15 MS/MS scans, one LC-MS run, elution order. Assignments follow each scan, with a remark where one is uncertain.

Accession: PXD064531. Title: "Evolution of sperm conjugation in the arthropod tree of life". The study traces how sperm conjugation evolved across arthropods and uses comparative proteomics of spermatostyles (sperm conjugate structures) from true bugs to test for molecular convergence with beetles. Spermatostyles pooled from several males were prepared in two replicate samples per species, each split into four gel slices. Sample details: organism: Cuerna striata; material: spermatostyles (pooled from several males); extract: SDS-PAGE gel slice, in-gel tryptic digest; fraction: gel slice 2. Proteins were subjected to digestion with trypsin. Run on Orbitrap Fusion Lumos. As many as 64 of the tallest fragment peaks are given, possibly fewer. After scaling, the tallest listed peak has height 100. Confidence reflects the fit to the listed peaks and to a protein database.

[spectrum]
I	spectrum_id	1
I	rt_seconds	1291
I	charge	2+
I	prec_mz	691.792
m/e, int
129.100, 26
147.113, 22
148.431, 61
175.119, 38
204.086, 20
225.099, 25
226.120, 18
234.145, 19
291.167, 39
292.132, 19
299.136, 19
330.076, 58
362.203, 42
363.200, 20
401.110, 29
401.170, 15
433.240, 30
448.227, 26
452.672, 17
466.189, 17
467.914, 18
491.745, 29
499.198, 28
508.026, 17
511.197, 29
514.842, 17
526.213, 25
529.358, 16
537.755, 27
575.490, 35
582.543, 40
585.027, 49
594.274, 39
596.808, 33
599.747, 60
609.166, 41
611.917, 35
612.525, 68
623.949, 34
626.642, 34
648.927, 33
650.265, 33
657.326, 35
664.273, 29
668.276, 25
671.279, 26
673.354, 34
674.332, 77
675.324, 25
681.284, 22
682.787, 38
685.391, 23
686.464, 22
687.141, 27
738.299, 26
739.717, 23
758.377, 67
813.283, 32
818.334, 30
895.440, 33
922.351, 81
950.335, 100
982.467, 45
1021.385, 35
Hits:
1. C[Pyro-carbamidomethyl]DAASHTSHAAGSK | fair
Ions assigned:
147.113	y1
234.145	y2
291.167	y3
330.076	b3
362.203	y4
401.110	b4
433.240	y5
448.227	y9^2
491.745	y10^2
511.197	b10^2
657.326	y7
682.787	parent-H2O^2
758.377	y8
813.283	b8
895.440	y9
922.351	a9
950.335	b9
982.467	y10
1021.385	b10

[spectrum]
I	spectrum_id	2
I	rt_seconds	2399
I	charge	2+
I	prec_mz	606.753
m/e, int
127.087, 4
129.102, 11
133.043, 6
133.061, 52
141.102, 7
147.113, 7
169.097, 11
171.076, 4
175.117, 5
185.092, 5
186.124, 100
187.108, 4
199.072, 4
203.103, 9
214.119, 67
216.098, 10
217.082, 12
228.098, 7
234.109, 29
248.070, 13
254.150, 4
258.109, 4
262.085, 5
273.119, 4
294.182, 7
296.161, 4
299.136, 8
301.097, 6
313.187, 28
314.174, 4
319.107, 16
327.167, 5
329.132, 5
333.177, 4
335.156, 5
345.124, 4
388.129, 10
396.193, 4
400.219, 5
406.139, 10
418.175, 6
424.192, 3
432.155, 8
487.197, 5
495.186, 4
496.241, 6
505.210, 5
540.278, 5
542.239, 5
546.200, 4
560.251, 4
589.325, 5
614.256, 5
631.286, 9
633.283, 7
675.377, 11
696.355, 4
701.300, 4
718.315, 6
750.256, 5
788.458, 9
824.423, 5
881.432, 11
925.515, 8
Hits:
1. NVVSC[Carbamidomethyl]ASC[Carbamidomethyl]TTN | firm
Ions assigned:
133.043	imm C(cam)
133.061	y1
169.097	int(VS-H2O)
185.092	int(TT-H2O)
186.124	a2
187.108	int(VS)
203.103	int(TT)
214.119	b2
216.098	y2-H2O
217.082	y2-NH3
234.109	y2
248.070	int(SC[Carbamidomethyl])
262.085	int(C[Carbamidomethyl]T)
296.161	b3-NH3
301.097	int(SC[Carbamidomethyl]A-H2O)
313.187	b3
319.107	int(SC[Carbamidomethyl]A)
335.156	y3
400.219	b4
406.139	int(SC[Carbamidomethyl]AS)
418.175	int(VSC[Carbamidomethyl]A)
495.186	y4
542.239	b5-H2O
560.251	b5
614.256	b6-NH3
631.286	b6
718.315	b7

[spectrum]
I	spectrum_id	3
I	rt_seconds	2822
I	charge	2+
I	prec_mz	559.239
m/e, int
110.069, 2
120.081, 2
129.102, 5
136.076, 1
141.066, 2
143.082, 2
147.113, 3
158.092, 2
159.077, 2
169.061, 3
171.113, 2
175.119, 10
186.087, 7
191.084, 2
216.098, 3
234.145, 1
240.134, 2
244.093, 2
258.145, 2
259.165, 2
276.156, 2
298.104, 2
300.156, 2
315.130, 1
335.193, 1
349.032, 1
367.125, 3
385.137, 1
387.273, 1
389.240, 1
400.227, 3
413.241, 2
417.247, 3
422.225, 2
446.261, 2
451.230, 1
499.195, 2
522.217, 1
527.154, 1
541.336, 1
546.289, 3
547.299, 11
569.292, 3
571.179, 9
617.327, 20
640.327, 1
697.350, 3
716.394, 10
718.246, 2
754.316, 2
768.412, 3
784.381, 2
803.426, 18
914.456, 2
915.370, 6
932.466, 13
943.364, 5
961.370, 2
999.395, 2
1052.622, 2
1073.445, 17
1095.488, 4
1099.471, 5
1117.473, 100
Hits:
1. TGGMSDFPQR with a sodium ion in place of a proton (+21.982 Da); the site is not settled | good
Ions assigned:
120.081	imm F
141.066	b2-H2O
158.092	y1-NH3
159.077	b2
175.119	y1
216.098	b3
400.227	y3
547.299	y4
571.179	b6
718.246	b7
754.316	y6-NH3
915.370	a9
943.364	b9
999.395	y9-NH3
1117.473	parent

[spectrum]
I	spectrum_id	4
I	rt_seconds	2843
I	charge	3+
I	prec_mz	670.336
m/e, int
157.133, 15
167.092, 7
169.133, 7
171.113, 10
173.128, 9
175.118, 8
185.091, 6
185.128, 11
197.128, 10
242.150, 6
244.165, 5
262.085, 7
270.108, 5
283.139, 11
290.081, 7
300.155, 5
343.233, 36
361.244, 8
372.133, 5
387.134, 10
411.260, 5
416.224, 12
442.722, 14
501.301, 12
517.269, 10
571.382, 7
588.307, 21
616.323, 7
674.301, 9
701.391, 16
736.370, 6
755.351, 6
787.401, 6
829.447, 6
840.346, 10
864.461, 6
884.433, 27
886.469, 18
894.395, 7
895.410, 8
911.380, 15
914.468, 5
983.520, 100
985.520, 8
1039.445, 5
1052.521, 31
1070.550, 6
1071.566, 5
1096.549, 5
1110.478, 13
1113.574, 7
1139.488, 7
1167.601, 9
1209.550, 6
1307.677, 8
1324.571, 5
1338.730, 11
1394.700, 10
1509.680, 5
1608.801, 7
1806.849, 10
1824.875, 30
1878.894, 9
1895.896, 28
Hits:
1. IADTVDSH[Carbamidomethyl]QAQAVDGTPVK | fair
2. [Carbamidomethyl]-IADTVDSHQAQAVDGTPVK | speculative
Ions assigned for the leading candidate:
157.133	a2
185.128	b2
242.150	y5-H2O^2
300.155	b3
343.233	y3
501.301	y5
616.323	y6
985.520	y10
1096.549	y11-NH3
1113.574	y11
1307.677	y12
1394.700	y13
1608.801	y15
1806.849	y17-H2O
1824.875	y17
1878.894	y18-NH3
1895.896	y18

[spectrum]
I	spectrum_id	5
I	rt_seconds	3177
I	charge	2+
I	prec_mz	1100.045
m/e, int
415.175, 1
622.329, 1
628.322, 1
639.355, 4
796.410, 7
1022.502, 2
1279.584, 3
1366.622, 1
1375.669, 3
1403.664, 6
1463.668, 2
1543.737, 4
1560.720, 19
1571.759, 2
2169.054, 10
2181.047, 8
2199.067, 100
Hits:
1. SPVQARPPSPC[Carbamidomethyl]PEPAPVC[Carbamidomethyl]PR | good
Ions assigned:
415.175	y3-NH3
622.329	b6-NH3
628.322	y5
639.355	b6
796.410	y7
1022.502	y9
1279.584	y11
1366.622	y12
1375.669	a13
1403.664	b13
1463.668	y13
1560.720	y14
1571.759	b15
2199.067	parent

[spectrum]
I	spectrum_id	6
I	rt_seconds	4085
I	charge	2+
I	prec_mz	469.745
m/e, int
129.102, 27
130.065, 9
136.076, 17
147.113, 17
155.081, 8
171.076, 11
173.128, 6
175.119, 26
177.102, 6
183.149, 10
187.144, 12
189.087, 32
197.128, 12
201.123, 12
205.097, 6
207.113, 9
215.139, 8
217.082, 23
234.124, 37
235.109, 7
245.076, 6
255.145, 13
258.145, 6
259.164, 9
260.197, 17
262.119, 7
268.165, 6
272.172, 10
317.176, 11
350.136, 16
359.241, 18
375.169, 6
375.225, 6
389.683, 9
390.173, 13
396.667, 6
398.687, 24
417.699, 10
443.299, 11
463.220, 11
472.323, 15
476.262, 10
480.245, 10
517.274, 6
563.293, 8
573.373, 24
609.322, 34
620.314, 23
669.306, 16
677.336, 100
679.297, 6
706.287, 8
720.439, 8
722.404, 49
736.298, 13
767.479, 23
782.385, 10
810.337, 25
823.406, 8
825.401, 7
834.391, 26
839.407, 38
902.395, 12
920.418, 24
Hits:
1. SEISFDLK | good
Ions assigned:
129.102	y1-H2O
147.113	y1
189.087	a2
217.082	b2
260.197	y2
375.225	y3
609.322	y5
679.297	b6
722.404	y6

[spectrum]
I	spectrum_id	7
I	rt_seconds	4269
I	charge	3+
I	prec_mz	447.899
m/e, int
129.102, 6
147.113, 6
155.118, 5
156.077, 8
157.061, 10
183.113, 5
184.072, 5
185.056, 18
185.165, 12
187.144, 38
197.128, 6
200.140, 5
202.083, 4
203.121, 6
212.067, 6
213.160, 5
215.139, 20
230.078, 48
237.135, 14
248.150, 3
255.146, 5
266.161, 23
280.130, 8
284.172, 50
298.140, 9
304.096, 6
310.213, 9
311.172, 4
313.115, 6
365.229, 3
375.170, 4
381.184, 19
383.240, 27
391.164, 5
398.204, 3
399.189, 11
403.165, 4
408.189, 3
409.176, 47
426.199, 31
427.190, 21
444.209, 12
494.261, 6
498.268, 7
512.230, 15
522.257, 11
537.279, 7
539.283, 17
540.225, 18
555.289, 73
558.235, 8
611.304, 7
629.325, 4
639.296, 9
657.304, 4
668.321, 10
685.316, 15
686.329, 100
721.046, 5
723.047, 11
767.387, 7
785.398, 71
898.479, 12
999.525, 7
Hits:
1. N[Deamidated]NLTIVMGDVHK | tentative
2. NN[Deamidated]LTIVMGDVHK | tentative
Ions assigned for the leading candidate:
129.102	y1-H2O
147.113	y1
185.165	int(IV-CO)
187.144	int(LT-CO)
197.128	int(LT-H2O)
202.083	a2
212.067	b2-H2O
213.160	int(IV)
215.139	int(LT)
230.078	b2
237.135	int(VH)
266.161	y2-H2O
284.172	y2
304.096	int(MGD)
365.229	y3-H2O
383.240	y3
403.165	int(VMGD)
426.199	b4-H2O
444.209	b4
498.268	y4
537.279	y5-H2O
539.283	b5-H2O
555.289	y5
668.321	y6-H2O
686.329	y6
767.387	y7-H2O
785.398	y7
898.479	y8
999.525	y9

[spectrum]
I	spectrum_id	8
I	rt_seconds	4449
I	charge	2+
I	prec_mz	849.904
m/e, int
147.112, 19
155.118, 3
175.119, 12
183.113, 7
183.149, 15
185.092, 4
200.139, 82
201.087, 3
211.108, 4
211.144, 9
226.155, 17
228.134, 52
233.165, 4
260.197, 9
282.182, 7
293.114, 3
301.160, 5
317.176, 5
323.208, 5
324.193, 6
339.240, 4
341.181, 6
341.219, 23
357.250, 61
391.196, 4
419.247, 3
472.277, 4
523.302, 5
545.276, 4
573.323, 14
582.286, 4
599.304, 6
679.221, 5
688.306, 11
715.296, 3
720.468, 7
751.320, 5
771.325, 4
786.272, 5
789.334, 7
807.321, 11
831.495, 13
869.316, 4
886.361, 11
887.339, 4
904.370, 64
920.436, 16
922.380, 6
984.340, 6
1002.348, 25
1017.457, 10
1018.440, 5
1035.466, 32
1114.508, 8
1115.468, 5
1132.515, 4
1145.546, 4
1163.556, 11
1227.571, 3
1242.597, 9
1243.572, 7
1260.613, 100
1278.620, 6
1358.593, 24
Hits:
1. NLLPKDS[Phospho]YDTDPLK | good
Ions assigned:
147.112	y1
183.149	int(LP-CO)
200.139	a2
211.108	b2-NH3
211.144	int(LP)
226.155	int(PK)
228.134	b2
260.197	y2
323.208	b3-H2O
324.193	b3-NH3
339.240	y3-H2O
341.181	int(PKD)
341.219	b3
357.250	y3
472.277	y4
573.323	y5
582.286	y10-H3PO4^2
786.272	int(PKDS[Phospho]YD)
920.436	y8-H3PO4
1035.466	y9-H3PO4
1163.556	y10-H3PO4
1260.613	y11-H3PO4
1358.593	y11

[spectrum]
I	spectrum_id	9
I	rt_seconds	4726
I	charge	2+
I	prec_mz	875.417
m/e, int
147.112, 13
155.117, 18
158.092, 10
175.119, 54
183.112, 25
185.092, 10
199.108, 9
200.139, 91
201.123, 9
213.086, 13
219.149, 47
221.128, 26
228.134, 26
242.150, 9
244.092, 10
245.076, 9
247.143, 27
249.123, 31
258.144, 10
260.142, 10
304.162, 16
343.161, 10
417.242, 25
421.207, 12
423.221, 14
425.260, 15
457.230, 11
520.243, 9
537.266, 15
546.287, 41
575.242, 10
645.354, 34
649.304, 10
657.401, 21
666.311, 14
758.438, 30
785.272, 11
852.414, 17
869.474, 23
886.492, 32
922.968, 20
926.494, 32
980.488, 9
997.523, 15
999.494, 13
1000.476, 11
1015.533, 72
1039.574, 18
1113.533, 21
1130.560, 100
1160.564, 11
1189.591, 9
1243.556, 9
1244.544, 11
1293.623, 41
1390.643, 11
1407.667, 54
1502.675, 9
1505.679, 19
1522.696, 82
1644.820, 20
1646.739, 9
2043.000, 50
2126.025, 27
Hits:
1. FVMKDEFSVENFEK at M+1 | good
Ions assigned:
147.112	y1
219.149	a2
247.143	b2
258.144	y2-H2O
423.221	y3
520.243	y4-NH3
537.266	y4
666.311	y5
852.414	y7
999.494	y8
1243.556	y10
1502.675	y12

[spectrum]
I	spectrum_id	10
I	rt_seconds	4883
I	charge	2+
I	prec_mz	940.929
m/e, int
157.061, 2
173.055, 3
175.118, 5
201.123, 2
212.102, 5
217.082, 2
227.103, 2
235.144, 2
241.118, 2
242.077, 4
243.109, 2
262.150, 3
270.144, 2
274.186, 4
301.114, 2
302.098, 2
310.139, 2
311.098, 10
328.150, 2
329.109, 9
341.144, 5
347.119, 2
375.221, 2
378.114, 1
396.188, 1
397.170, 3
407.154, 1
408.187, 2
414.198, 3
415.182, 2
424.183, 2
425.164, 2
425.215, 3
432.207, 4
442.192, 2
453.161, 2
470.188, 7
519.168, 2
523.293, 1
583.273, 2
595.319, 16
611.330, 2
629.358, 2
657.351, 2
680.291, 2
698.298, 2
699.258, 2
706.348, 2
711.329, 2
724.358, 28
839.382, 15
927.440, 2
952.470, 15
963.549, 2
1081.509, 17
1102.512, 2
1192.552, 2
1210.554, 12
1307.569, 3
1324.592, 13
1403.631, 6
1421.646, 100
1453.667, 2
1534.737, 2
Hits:
1. N[Deamidated]GSSLPNEEIDEGLYSR | good
Ions assigned:
173.055	b2
175.118	y1
201.123	int(SL)
212.102	int(PN)
242.077	b3-H2O
262.150	y2
302.098	int(DEG)
329.109	b4-H2O
341.144	int(PNE)
347.119	b4
408.187	y3-NH3
415.182	int(IDEG)
425.215	y3
442.192	b5-H2O
470.188	int(PNEE)
583.273	int(PNEEI)
595.319	y5
698.298	int(PNEEID)
706.348	y6-H2O
711.329	y12^2
724.358	y6
839.382	y7
952.470	y8
1081.509	y9
1192.552	y10-H2O
1210.554	y10
1307.569	y11-NH3
1324.592	y11
1403.631	y12-H2O
1421.646	y12
1534.737	y13

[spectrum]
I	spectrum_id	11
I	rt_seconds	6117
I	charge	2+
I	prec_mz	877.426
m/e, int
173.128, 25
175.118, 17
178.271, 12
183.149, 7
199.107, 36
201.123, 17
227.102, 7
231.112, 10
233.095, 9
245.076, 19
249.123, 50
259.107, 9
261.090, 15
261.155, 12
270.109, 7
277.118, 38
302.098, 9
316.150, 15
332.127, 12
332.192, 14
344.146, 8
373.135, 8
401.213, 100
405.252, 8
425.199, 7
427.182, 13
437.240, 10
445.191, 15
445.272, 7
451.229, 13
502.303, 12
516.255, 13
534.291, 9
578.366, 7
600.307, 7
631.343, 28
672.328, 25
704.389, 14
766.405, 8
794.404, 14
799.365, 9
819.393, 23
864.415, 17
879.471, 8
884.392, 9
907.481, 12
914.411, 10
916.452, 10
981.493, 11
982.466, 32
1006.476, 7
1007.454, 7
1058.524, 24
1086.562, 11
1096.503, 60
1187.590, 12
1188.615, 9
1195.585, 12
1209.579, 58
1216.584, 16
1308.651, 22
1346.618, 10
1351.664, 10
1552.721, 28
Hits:
1. TVDEVLNYFGVDPER at M+1 | firm
Ions assigned:
173.128	a2
175.118	y1
199.107	int(PE-CO)
201.123	b2
227.102	int(PE)
245.076	int(DE)
316.150	b3
344.146	int(VDE)
401.213	y3
427.182	b4-H2O
445.191	b4
672.328	y6
819.393	y7
982.466	y8
1096.503	y9
1209.579	y10
1308.651	y11
1552.721	y13

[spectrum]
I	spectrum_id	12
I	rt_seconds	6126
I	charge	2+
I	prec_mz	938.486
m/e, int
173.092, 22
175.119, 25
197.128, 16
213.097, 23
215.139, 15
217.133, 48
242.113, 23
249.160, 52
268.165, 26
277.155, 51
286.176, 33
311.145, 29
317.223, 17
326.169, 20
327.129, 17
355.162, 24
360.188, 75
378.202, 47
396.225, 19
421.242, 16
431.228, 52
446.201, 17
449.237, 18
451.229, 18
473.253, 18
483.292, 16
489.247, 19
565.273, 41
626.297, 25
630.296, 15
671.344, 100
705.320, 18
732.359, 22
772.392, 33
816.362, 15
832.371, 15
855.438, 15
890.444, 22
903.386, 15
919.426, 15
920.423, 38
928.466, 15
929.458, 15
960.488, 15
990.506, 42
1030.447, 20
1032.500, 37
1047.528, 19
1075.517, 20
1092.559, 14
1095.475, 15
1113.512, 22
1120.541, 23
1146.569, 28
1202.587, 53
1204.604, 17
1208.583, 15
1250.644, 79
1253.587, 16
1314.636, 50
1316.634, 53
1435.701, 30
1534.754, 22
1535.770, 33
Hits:
1. YLTALPANIM[Oxidation]TPTIFGH | firm
Ions assigned:
213.097	y2
249.160	a2
268.165	int(LTA-H2O)
277.155	b2
286.176	int(LTA)
360.188	b3-H2O
378.202	b3
396.225	int(LPAN)
421.242	a4
431.228	b4-H2O
446.201	int(ANIM[Oxidation])
449.237	b4
473.253	y4
565.273	y10-NH3^2
671.344	y6
772.392	y7
919.426	y8
929.458	parent-H2O^2
1032.500	y9
1146.569	y10
1250.644	y12-CH4SO
1314.636	y12

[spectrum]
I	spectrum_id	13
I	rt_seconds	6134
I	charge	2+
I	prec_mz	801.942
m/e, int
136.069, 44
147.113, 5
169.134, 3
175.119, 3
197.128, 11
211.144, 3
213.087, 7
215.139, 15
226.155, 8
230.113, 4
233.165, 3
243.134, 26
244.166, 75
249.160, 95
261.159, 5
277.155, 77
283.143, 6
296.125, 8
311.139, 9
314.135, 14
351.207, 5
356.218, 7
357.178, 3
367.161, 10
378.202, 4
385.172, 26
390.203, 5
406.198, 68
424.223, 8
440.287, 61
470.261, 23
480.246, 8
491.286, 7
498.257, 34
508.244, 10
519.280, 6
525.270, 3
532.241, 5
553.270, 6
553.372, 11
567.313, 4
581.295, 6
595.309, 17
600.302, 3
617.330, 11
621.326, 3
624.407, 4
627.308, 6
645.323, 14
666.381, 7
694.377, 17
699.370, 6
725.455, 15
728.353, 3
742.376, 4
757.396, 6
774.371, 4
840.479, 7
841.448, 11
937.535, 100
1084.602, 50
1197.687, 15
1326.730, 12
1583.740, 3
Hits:
1. YLEIFPDTALPVPK | fair
Ions assigned:
147.113	y1
169.134	int(PV-CO)
197.128	int(PV)
211.144	int(LP)
213.087	int(PD)
215.139	int(LE-CO)
226.155	y2-H2O
233.165	int(IF-CO)
243.134	int(LE)
244.166	y2
249.160	a2
261.159	int(IF)
277.155	b2
296.125	int(PDT-H2O)
314.135	int(PDT)
356.218	int(LEI)
378.202	a3
385.172	int(PDTA)
390.203	int(EIF)
406.198	b3
440.287	y4
491.286	a4
498.257	int(PDTAL)
519.280	b4
553.372	y5
595.309	int(PDTALP)
624.407	y6
725.455	y7
840.479	y8
937.535	y9
1084.602	y10
1197.687	y11
1326.730	y12

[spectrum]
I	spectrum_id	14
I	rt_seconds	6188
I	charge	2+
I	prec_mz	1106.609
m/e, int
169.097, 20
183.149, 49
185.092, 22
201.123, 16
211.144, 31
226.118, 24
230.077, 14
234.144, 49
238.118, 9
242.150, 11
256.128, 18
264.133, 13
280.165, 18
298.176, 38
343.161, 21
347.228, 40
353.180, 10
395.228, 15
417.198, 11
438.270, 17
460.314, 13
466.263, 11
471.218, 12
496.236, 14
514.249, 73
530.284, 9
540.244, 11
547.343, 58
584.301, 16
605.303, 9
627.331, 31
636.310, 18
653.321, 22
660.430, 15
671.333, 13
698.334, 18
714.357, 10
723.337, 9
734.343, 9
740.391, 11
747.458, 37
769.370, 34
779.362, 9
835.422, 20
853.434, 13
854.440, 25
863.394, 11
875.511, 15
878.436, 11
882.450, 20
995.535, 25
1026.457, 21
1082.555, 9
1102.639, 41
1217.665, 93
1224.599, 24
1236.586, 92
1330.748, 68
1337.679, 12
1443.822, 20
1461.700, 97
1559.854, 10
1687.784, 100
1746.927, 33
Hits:
1. APSPLSTDIIN[Deamidated]NIQSISILSK | good
Ions assigned:
169.097	b2
234.144	y2
238.118	b3-H2O
256.128	b3
280.165	int(SPL-H2O)
298.176	int(SPL)
343.161	int(IN[Deamidated]N)
347.228	y3
353.180	b4
395.228	int(PSPL)
417.198	int(LSTD)
438.270	a5
460.314	y4
466.263	b5
471.218	int(N[Deamidated]NIQ)
514.249	int(PLSTD)
547.343	y5
627.331	int(PLSTDI)
660.430	y6
747.458	y7
769.370	b8
875.511	y8
882.450	b9
995.535	b10
1102.639	y10
1217.665	y11
1224.599	b12
1330.748	y12
1337.679	b13
1443.822	y13
1746.927	y16

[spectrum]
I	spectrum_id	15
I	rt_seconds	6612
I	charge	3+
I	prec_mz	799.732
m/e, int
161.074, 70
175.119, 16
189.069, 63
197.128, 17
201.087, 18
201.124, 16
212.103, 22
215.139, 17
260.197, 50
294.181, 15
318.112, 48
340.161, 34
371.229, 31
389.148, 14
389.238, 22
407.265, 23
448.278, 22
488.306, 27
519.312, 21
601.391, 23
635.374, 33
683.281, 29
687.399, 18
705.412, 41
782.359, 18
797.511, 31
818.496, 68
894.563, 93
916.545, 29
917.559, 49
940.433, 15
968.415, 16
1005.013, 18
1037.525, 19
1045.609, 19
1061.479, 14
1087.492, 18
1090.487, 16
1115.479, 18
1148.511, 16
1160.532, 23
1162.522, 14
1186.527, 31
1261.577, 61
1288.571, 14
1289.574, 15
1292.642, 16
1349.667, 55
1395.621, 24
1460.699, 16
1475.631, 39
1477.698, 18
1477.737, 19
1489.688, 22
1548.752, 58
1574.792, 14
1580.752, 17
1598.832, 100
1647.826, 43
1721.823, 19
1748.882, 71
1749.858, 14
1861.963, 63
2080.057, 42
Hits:
1. GMEAFLTVAQGSC[Carbamidomethyl]EPPVLVELK with a sodium ion in place of a proton (+21.982 Da) (unlocalised) | good
Ions assigned:
161.074	a2
189.069	b2
197.128	int(PV)
201.087	int(EA)
201.124	int(TV)
215.139	int(LT)
260.197	y2
294.181	int(PPV)
318.112	b3
371.229	y3-H2O
389.148	b4
389.238	y3
407.265	int(PPVL)
488.306	y4
601.391	y5
635.374	int(PPVLVE)
797.511	y7
894.563	y8
1005.013	y18^2
1292.642	y11
1349.667	y12
1460.699	y13-NH3
1477.737	y13
1548.752	y14
1647.826	y15
1748.882	y16
1861.963	y17
2080.057	y19